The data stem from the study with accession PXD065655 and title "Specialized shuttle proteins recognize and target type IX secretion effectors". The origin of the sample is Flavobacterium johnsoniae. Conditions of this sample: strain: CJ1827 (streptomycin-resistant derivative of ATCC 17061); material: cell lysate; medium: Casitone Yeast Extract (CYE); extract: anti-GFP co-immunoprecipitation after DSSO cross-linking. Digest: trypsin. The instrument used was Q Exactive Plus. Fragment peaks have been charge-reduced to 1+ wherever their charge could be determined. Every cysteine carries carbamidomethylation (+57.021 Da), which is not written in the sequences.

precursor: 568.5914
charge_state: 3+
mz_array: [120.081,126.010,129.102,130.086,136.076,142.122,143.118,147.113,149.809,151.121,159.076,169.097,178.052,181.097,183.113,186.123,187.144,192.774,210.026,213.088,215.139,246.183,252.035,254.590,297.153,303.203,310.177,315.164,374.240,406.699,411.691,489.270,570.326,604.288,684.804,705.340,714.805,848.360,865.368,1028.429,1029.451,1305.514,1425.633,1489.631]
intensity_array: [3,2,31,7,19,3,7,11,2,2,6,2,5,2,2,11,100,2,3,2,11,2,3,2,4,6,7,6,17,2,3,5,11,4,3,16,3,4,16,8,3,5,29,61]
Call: TLGKEM[Oxidation]YCTDDAGVK 0.99
Chemical formula: C70H114N18O27S2 | Theoretical neutral mass: 1702.7542 Da | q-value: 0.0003 | Neutral mass: 1702.752 Da | Stretches of unproven order: T1-L2, G3-M6
Fragment annotation:
129.102,y1-H2O
130.086,y1-NH3
136.076,imm. Y
147.113,y1
186.123,int GK
187.144,a2
215.139,b2
246.183,y2
297.153,int GKE-H2O
303.203,y3
315.164,int GKE
374.240,y4
411.691,b7-NH3++
489.270,y5
604.288,y6
705.340,y7
865.368,y8
1028.429,y9
1425.633,y13-CH4SO
1489.631,y13